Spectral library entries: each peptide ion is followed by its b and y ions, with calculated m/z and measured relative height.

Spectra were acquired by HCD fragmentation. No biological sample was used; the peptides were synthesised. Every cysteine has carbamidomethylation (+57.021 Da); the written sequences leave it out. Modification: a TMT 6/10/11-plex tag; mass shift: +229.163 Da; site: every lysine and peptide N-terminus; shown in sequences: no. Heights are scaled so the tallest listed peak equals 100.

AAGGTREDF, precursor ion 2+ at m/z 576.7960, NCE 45
166.09 / 47 <y1>
281.11 / 18 <y2>
301.21 / 78 <b1>
372.22 / 41 <b6²⁺>
429.27 / 56 <b3>
436.74 / 18 <b7²⁺>
486.29 / 100 <b4>
494.26 / 52 <b8²⁺>
566.26 / 9 <y4>
587.34 / 53 <b5>
781.35 / 18 <y7>
852.38 / 32 <y8>

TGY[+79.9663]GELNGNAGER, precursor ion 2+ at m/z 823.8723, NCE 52
175.12 / 100 <y1>
304.16 / 8 <y2>
331.22 / 31 <b1>
361.18 / 16 <y3>
388.24 / 35 <b2>
432.22 / 18 <y4>
546.26 / 6 <y5>
603.28 / 29 <y6>
631.27 / 21 <b3>
688.29 / 22 <b4>
717.33 / 4 <y7>
817.33 / 28 <b5>
830.41 / 7 <y8>
930.42 / 4 <b6>

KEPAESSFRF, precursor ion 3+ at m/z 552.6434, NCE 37
166.09 / 10 <y1>
294.22 / 19 <b1²⁺>
322.19 / 7 <y2>
358.74 / 94 <b2²⁺>
407.27 / 12 <b3²⁺>
442.78 / 26 <b4²⁺>
469.26 / 8 <y3>
470.73 / 4 <y8²⁺>
507.31 / 54 <b5²⁺>
550.82 / 59 <b6²⁺>
556.29 / 10 <y4>
587.43 / 6 <b1>
594.34 / 90 <b7²⁺>
643.32 / 41 <y5>
667.87 / 29 <b8²⁺>
716.47 / 8 <b2>
772.36 / 20 <y6>
843.40 / 16 <y7>
940.45 / 100 <y8>
1069.49 / 22 <y9>

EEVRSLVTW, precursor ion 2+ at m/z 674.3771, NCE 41
205.10 / 75 <y1>
306.14 / 48 <y2>
359.21 / 48 <b1>
372.22 / 58 <b4²⁺>
415.73 / 25 <b5²⁺>
472.27 / 29 <b6²⁺>
488.26 / 100 <b2>
521.81 / 21 <b7²⁺>
572.33 / 15 <b8²⁺>
587.32 / 65 <b3>
743.42 / 12 <b4>
761.43 / 12 <y6>
830.46 / 10 <b5>
860.50 / 65 <y7>
943.54 / 25 <b6>
989.54 / 38 <y8>
1042.61 / 10 <b7>

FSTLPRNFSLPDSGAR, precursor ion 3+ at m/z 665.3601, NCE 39
175.12 / 35 <y1>
246.16 / 2 <y2>
301.65 / 6 <y6²⁺>
303.18 / 3 <y3>
377.24 / 9 <b1>
390.21 / 100 <y4>
464.27 / 5 <b2>
466.28 / 10 <b6²⁺>
505.24 / 4 <y5>
523.30 / 2 <b7²⁺>
565.32 / 18 <b3>
596.84 / 2 <b8²⁺>
602.29 / 27 <y6>
640.35 / 13 <b9²⁺>
658.84 / 5 <y12²⁺>
678.40 / 26 <b4>
696.90 / 16 <b10²⁺>
715.37 / 7 <y7>
765.90 / 3 <y14²⁺>
802.41 / 11 <y8>
802.94 / 41 <b12²⁺>
809.42 / 7 <y15²⁺>
846.45 / 3 <b13²⁺>
874.96 / 10 <b14²⁺>
910.48 / 8 <b15²⁺>
949.47 / 4 <y9>
1063.52 / 6 <y10>

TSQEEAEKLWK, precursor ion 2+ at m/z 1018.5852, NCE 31
331.22 / 44 <b1>
376.28 / 100 <y1>
418.25 / 23 <b2>
546.31 / 28 <b3>
562.36 / 86 <y2>
581.37 / 5 <y5²⁺>
616.89 / 25 <y6²⁺>
675.35 / 34 <b4>
675.44 / 34 <y3>
737.91 / 44 <b9²⁺>
745.93 / 6 <y8²⁺>
804.39 / 51 <b5>
809.96 / 7 <y9²⁺>
830.95 / 53 <b10²⁺>
853.48 / 28 <y10²⁺>
875.43 / 24 <b6>
1004.47 / 49 <b7>
1032.70 / 53 <y4>
1161.74 / 22 <y5>
1232.78 / 41 <y6>
1474.82 / 41 <b9>
1490.86 / 15 <y8>
1618.92 / 10 <y9>
1660.89 / 23 <b10>
1705.95 / 18 <y10>

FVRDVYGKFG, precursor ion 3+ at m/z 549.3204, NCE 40
223.11 / 19 <y2>
316.71 / 18 <b3²⁺>
374.22 / 97 <b4²⁺>
377.24 / 40 <b1>
400.73 / 3 <y5²⁺>
423.76 / 7 <b5²⁺>
476.31 / 36 <b2>
505.29 / 6 <b6²⁺>
533.80 / 8 <b7²⁺>
580.37 / 22 <y3>
585.83 / 4 <y8²⁺>
632.41 / 4 <b3>
635.36 / 24 <y9²⁺>
637.39 / 100 <y4>
747.44 / 26 <b4>
800.45 / 54 <y5>
846.50 / 4 <b5>
899.52 / 17 <y6>
1014.55 / 12 <y7>
1066.59 / 15 <b7>

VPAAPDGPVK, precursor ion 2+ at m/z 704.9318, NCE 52
329.24 / 100 <b1>
376.28 / 91 <y1>
426.29 / 15 <b2>
475.34 / 9 <y2>
497.33 / 19 <b3>
568.37 / 4 <b4>
572.40 / 16 <y3>
629.42 / 37 <y4>
744.45 / 5 <y5>
780.45 / 1 <b6>
841.50 / 4 <y6>

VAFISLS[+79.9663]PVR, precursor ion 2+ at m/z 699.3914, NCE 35
175.12 / 65 <y1>
329.24 / 55 <b1>
371.24 / 100 <y3>
400.28 / 33 <b2>
547.34 / 38 <b3>
660.43 / 93 <b4>
747.46 / 20 <b5>
860.54 / 6 <b6>

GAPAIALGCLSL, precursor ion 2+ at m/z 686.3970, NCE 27
132.10 / 5 <y1>
219.13 / 25 <y2>
332.22 / 17 <y3>
358.23 / 12 <b2>
492.25 / 8 <y4>
526.32 / 12 <b4>
549.27 / 5 <y5>
639.40 / 53 <b5>
662.35 / 8 <y6>
710.44 / 100 <b6>
823.52 / 40 <b7>
880.55 / 32 <b8>
1040.58 / 14 <b9>

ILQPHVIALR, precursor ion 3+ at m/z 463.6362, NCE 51
175.12 / 37 <y1>
288.20 / 3 <y2>
343.25 / 100 <b1>
359.24 / 7 <y3>
456.34 / 63 <b2>
472.32 / 14 <y4>
571.39 / 12 <y5>
584.40 / 32 <b3>
708.45 / 3 <y6>
805.50 / 1 <y7>

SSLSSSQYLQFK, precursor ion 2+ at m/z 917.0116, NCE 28
317.20 / 41 <b1>
376.28 / 100 <y1>
404.23 / 37 <b2>
517.32 / 55 <b3>
523.34 / 88 <y2>
604.35 / 39 <b4>
651.40 / 62 <y3>
691.38 / 23 <b5>
758.91 / 2 <y11²⁺>
764.49 / 34 <y4>
778.41 / 16 <b6>
906.47 / 29 <b7>
927.55 / 23 <y5>
1055.61 / 8 <y6>
1069.54 / 25 <b8>
1142.64 / 10 <y7>
1182.62 / 21 <b9>
1229.67 / 11 <y8>
1310.68 / 15 <b10>
1316.70 / 16 <y9>
1457.75 / 7 <b11>